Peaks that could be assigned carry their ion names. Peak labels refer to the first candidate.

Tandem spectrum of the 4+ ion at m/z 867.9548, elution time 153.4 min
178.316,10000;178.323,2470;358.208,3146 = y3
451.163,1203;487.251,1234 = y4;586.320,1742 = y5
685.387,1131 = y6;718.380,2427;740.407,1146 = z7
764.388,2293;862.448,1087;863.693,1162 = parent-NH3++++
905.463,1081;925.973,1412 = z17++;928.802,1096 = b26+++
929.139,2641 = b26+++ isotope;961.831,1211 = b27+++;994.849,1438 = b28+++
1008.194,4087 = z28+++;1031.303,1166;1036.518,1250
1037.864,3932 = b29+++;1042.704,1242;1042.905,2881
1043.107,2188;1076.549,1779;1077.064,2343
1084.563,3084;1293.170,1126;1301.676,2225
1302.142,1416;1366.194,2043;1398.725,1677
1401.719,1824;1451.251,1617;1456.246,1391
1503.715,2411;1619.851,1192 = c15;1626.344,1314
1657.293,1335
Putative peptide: MAEVLNGIRPTLSYGDFGHVDLVVEAVVENPK (confidence 60%)
Precursor neutral mass: 3467.790 Da

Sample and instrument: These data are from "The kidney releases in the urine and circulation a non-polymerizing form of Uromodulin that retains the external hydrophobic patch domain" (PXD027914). Experimental condition: organism: Homo sapiens; method: Orbitrap Fusion Lumos, trypsin digest, EThcD. The digestion used trypsin. The technique used to fragment the peptides was EThcD.